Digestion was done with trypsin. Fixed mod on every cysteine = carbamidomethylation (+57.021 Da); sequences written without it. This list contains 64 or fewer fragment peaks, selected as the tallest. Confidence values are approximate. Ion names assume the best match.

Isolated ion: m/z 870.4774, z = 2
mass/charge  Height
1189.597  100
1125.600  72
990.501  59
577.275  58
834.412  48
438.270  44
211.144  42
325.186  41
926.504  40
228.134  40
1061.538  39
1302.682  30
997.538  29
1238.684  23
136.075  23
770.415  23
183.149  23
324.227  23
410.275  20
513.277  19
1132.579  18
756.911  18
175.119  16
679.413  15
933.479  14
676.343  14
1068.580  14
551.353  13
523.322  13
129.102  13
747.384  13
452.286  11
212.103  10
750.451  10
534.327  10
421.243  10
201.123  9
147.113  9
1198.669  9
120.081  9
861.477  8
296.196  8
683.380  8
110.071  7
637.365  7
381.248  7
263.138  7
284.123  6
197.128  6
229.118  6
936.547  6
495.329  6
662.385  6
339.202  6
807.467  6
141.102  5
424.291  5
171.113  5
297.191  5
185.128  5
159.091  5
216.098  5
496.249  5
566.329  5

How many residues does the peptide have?
A total of 18 residues.

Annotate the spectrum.
y1 +R 175.119, y5 577.275, y6 +V 676.343, y7 +A 747.384, y8 +S 834.412, y9 +V 933.479, y10 +G 990.501, y11 +A 1061.538, y12 +A 1132.579, y13 +G 1189.597, y14 +I 1302.682, y16²⁺ +PL 756.911, b2 +IN 228.134, b3 +P 325.186, b4 +L 438.270, b5 +I 551.353, b7 +GA 679.413, b8 +A 750.451, b9 +G 807.467, y5-CH4SO 513.277, y7-CH4SO 683.380, y8-CH4SO 770.415, y10-CH4SO 926.504, y11-CH4SO 997.538, y12-CH4SO 1068.580, y13-CH4SO 1125.600, y14-CH4SO 1238.684, b4-NH3 421.243, b5-NH3 534.327, b7-NH3 662.385, a3 297.191, a4 410.275, precursor-H2O²⁺ 861.477, int. IG 171.113, int. PL-CO 183.149, int. VP 197.128, int. PL 211.144, int. NP 212.103, int. PLI 324.227, int. PLIG 381.248, int. PLIGA 452.286, int. PLIGAA 523.322

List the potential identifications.
INPLIGAAGVSAVPM[Oxidation]SAR (confident, 99%)

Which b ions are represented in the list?
b2, b3, b4, b5, b7, b8 and b9.

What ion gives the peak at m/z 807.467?
The signal at m/z 807.467 corresponds to b9, namely the first 9 residues (INPLIGAAG), charge 1+.